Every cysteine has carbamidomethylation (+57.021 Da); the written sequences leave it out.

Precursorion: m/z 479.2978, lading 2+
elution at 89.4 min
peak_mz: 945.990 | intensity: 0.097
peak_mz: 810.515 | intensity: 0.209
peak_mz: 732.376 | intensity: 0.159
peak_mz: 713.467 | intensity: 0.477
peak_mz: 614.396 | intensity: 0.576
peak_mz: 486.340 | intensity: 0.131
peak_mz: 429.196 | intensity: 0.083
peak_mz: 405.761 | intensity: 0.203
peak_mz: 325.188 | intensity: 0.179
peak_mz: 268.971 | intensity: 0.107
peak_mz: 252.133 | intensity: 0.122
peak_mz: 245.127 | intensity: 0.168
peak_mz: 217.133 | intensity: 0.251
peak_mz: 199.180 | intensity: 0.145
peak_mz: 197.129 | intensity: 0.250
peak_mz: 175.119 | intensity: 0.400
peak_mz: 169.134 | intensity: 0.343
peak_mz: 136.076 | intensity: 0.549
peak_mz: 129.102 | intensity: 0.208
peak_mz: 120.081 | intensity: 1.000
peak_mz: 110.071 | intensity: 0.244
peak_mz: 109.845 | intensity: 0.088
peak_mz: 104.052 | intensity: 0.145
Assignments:
120.08 imm(F)
169.13 int. PV-CO
175.12 y1+
197.13 int. PV
217.13 a2+
245.13 b2+
325.19 int. PVQ
405.76 y7++
486.34 y4+
614.40 y5+
713.47 y6+
810.52 y7+
Call: FPVQLVVR (0.99)
Elemental formula: C46H76N12O10
Matched intensity: 68%
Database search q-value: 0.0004
Organism: Cupriavidus metallidurans

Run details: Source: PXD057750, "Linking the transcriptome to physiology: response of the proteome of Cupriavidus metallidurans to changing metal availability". Sample species: Cupriavidus metallidurans CH34. Sample conditions: medium: Tris-buffered mineral salt medium with sodium gluconate. The enzyme used for digestion was trypsin. Acquisition: HCD on Orbitrap Exploris 480.